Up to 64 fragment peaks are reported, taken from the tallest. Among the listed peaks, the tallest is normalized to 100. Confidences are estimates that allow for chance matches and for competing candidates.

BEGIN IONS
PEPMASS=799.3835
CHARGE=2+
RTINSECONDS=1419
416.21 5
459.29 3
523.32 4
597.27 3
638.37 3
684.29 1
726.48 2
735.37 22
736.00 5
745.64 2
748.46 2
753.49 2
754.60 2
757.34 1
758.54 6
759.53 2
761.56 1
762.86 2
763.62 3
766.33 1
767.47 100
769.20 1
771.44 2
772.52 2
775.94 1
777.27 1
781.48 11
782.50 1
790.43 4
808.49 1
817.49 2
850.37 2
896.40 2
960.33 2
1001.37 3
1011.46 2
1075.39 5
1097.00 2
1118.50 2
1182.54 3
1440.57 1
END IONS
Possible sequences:
1. (tmt)-ADGQM(ox)PDDM(ox)K(tmt) 99%
PTMs: a TMT 6/10/11-plex tag on the N-terminus, oxidation on M5, oxidation on M9 and a TMT 6/10/11-plex tag on K10 | Molecular formula: C59[13C]8H110N14[15N]2O24S2 | Precursor error: -0.3 ppm | Intensity explained: 24% | Taxon: Mus musculus | Measured neutral mass: 1596.752 Da
What each peak is: y4-H2O+ 735.37; b8+ 1075.39; b2+ 416.21; precursor-H2O++ 790.43; y2+ 523.32; y8+ 1182.54; y3+ 638.37; b7+ 960.33; a6+ 817.49; b5+ 748.46

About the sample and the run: The sample material stems from Mus musculus. The proteins had been digested by trypsin. Fragment spectra were generated by CID and measured on Orbitrap Fusion Lumos. Fragment tolerance: 0.5 m/z.